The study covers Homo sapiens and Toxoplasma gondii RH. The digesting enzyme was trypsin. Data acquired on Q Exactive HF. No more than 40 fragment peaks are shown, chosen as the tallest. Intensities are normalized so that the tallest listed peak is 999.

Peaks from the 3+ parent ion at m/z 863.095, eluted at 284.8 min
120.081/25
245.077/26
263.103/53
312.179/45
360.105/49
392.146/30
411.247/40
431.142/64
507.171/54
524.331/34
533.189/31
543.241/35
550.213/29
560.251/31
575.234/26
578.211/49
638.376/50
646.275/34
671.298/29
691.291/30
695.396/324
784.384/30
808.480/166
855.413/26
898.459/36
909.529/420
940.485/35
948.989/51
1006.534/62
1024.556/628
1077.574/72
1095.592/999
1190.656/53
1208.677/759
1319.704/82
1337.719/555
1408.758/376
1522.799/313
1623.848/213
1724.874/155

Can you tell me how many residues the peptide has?
24 residues in total.

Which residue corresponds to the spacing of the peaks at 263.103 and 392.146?
Difference 129.043, in line with glutamate (E) (residue mass 129.043).

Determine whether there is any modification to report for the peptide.
No, nothing to report.

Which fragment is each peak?
imm(F)	120.081
int. DE	245.077
b2	263.103
y2	312.179
int. DED	360.105
b3	392.146
y3	411.247
int. DEDA	431.142
b4	507.171
y4	524.331
a5	550.213
b5	578.211
y5	638.376
b6	691.291
y6	695.396
y7	808.480
y8	909.529
y18-NH3 2+	940.485
y18 2+	948.989
y9	1024.556
y10-H2O	1077.574
y10	1095.592
y11-H2O	1190.656
y11	1208.677
y12-H2O	1319.704
y12	1337.719
y13	1408.758
y14	1522.799
y15	1623.848

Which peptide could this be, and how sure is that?
FDEDALTATTNAELADTLGNLVHR, very strong, 99%

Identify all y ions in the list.
y2, y3, y4, y5, y6, y7, y8, y9, y10, y11, y12, y13, y14, y15 and y18.